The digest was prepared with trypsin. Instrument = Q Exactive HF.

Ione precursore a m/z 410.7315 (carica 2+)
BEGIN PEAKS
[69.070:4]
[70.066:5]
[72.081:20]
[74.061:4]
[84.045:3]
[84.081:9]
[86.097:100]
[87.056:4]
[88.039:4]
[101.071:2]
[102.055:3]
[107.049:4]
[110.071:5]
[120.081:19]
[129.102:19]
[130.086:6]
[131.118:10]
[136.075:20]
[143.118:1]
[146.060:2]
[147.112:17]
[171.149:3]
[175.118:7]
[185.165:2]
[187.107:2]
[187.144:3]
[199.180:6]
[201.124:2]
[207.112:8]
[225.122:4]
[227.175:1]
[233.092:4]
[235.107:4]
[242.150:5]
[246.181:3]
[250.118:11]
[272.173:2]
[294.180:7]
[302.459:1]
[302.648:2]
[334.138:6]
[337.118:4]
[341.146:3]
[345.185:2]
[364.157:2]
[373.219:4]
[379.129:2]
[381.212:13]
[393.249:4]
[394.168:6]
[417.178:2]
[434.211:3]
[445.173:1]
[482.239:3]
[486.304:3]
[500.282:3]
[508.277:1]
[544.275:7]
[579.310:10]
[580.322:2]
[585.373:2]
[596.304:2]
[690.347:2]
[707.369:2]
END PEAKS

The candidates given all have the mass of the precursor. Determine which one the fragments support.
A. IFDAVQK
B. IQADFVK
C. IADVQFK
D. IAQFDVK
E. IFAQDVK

Option B, IQADFVK.

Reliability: 99%
Assignments:
* 147.112 = y1
* 246.181 = y2
* 393.249 = y3
* 508.277 = y4
* 579.310 = y5
* 707.369 = y6
* 242.150 = b2
* 129.102 = y1-H2O
* 130.086 = y1-NH3
* 690.347 = y6-NH3
* 345.185 = y6-H2O(2+)
* 225.122 = b2-NH3
* 334.138 = int. ADF
* 72.081 = V immonium
* 84.045 = Q-NH3 immonium
* 84.081 = K-NH3 immonium
* 86.097 = L/I immonium
* 88.039 = D immonium
* 101.071 = Q immonium
* 120.081 = F immonium